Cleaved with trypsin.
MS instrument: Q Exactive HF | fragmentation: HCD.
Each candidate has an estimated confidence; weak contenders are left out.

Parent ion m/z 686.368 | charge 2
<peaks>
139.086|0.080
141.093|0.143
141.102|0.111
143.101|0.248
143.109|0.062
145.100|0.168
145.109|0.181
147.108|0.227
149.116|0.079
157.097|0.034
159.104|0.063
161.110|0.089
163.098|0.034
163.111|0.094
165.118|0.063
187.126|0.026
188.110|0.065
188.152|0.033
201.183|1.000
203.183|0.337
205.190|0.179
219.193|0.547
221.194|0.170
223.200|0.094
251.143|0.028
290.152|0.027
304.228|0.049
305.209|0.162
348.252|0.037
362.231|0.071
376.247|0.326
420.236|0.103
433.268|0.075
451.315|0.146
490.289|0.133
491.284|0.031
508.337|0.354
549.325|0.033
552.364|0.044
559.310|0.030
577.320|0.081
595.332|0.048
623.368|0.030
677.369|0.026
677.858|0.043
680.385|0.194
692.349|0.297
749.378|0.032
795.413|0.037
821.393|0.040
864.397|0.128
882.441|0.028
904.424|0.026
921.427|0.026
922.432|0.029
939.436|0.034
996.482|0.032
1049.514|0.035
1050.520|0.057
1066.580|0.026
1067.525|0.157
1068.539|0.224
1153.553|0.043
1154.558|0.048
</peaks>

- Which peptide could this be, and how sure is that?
  [iTRAQ8plex]-ANSN[Deamidated]GN[Deamidated]GK[iTRAQ8plex]
Assignment confidence: 0.99

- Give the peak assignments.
  tag ion: 305.209
a1: 348.252
b1: 376.247
y1: 451.315
b2: 490.289
y2: 508.337
a3: 549.325
b3-H2O: 559.310
b3: 577.320
y3: 623.368
precursor-H2O++: 677.369
precursor-NH3++: 677.858
y4: 680.385
b4: 692.349
b5: 749.378
y5: 795.413
b6: 864.397
y6: 882.441
b7: 921.427
b7 isotope: 922.432
y7: 996.482